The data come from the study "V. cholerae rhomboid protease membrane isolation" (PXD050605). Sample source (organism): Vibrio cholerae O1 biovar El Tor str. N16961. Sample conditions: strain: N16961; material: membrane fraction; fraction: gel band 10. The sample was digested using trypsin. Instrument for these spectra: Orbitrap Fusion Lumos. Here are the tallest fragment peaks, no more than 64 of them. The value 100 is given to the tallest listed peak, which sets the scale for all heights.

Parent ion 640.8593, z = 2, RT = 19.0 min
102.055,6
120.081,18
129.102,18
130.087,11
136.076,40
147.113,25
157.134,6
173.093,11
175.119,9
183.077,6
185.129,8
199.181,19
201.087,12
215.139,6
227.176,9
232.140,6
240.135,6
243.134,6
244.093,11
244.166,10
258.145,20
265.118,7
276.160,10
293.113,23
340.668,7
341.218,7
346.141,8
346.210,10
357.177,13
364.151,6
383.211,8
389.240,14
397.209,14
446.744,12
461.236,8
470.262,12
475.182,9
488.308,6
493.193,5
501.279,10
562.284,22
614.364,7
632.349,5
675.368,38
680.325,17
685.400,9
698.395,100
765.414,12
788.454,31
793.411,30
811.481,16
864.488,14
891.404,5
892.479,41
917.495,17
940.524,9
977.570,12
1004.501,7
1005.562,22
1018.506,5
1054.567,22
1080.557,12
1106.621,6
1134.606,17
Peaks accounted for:
102.055	immonium E
129.102	y1-H2O
130.087	y1-NH3
147.113	y1
258.145	y2-H2O
340.668	b5 2+
389.240	y3
397.209	b6 2+
446.744	b7 2+
488.308	y4
632.349	parent-NH3 2+
680.325	b5
765.414	a6
793.411	b6
864.488	a7
892.479	b7
977.570	a8
1005.562	b8
1134.606	b9
Best candidate: RHEAWIVLEK (0.99)
Mods: none | Monoisotopic mass: 1279.7037 Da | Precursor error: +0.3 ppm | Bond coverage: 5 of 9 | Source protein: 30S ribosomal protein S1 (VC_1915, Q9KQT3) | Location: 91-100 | Protein's organism: Vibrio cholerae | Stretches of unproven order: R1-W5
Apparently also in the isolation window: LLNELPQAGVAR, charge 2, m/z 640.87; its peaks: y1 175.119, b2 227.176, b3 341.218, b4 470.262, y7 698.395, y8 811.481, y9 940.524, y10 1054.567, b11 1106.621